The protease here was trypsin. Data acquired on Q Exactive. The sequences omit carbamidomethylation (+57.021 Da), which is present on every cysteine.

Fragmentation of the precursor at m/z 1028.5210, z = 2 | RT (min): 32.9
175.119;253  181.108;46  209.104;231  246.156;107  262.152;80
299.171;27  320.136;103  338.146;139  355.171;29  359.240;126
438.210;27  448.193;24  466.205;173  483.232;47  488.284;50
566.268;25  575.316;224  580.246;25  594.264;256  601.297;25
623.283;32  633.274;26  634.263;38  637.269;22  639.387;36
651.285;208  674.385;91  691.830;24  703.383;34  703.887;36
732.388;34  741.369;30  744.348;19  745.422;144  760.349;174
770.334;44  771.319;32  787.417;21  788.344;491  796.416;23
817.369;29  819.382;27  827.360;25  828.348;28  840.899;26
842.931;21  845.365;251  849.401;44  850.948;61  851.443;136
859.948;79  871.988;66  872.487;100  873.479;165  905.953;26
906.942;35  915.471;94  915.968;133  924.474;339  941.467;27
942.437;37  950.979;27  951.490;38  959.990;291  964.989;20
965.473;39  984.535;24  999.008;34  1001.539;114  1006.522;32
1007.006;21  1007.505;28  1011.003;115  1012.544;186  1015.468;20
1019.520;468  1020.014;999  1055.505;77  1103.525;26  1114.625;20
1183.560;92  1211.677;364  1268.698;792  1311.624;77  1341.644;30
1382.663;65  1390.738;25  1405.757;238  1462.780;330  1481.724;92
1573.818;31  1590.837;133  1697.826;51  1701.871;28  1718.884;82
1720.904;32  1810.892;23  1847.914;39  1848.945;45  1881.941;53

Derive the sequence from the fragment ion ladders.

Taking the precursor at m/z 1028.5210 with its charge of 2+, we get a neutral mass of 2055.027 Da.

y series read C-terminus first; origin at water plus a proton (19.018):
y1 175.119: +156.101 = R
y2 246.156: +71.037 = A
y3 359.240: +113.084 = L/I
y4 488.284: +129.044 = E
y5 575.316: +87.032 = S
y6 674.385: +99.069 = V
y7 745.422: +71.037 = A
y8 873.479: +128.057 = Q
y9 1001.539: +128.060 = Q
y10 1114.625: +113.086 = L/I
y11 1211.677: +97.052 = P
y12 1268.698: +57.021 = G
y13 1405.757: +137.059 = H
y14 1462.780: +57.023 = G
y15 1590.837: +128.057 = Q
y16 1718.884: +128.047 = Q
From the end of the y ladder to the whole peptide (MH+): 337.15 = a gap that this step does not resolve

b series, read from the N-terminus, beginning at a proton (1.007):
b2 209.104: +208.097 = a gap that may be A + H (this step gives no order)
b3 338.146: +129.042 = E
b4 466.205: +128.059 = Q
b5 594.264: +128.059 = Q
b6 651.285: +57.021 = G
b7 788.344: +137.059 = H
b8 845.365: +57.021 = G
b10 1055.505: +210.140 = a gap that may be L/I + P (this step gives no order)
b11 1183.560: +128.055 = Q
b12 1311.624: +128.064 = Q
b13 1382.663: +71.039 = A
b14 1481.724: +99.061 = V
b ion 1810.892: +329.168 = a gap that this step does not resolve
Delta mass, final b ion to full peptide (MH+ minus water): 227.13 = a gap that may be A + R, or L/I + N, or Q + V (this step gives no order)

These singly charged ions give only part of the sequence: [208.097 Da]EQQGHGPLQQAVSELAR. L is written for L/I.

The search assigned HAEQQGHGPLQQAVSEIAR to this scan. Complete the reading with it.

HA accounts for the 208.097 gap (calc. 208.096).
Whole peptide: calculated 2055.025 Da, measured 2055.027.

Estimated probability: 0.99
Assignments: 175.12 y1, 246.16 y2, 359.24 y3, 488.28 y4, 575.32 y5, 674.39 y6, 745.42 y7, 873.48 y8, 1001.54 y9, 1114.63 y10, 1211.68 y11, 1268.70 y12, 1405.76 y13, 703.38 y13^2, 1462.78 y14, 1590.84 y15, 1718.88 y16, 859.95 y16^2, 924.47 y17^2, 959.99 y18^2, 209.10 b2, 338.15 b3, 466.21 b4, 594.26 b5, 651.29 b6, 788.34 b7, 845.37 b8, 1055.51 b10, 1183.56 b11, 1311.62 b12, 1382.66 b13, 691.83 b13^2, 1481.72 b14, 741.37 b14^2, 849.40 b16^2, 1810.89 b17, 905.95 b17^2, 941.47 b18^2, 1573.82 y15-17, 787.42 y15-17^2, 1701.87 y16-17, 850.95 y16-18^2, 851.44 y16-17^2, 915.47 y17-18^2, 915.97 y17-17^2, 950.98 y18-18^2, 320.14 b3-18, 448.19 b4-18, 633.27 b6-18, 634.26 b6-17, 770.33 b7-18, 771.32 b7-17, 827.36 b8-18, 840.90 b16-17^2, 181.11 a2, 438.21 a4, 566.27 a5, 623.28 a6, 760.35 a7, 817.37 a8, 1019.52 precursor-18^2, 1020.01 precursor-17^2, 299.17 internal QAV, 703.89 y13^2 isotope, 951.49 y18-18^2 isotope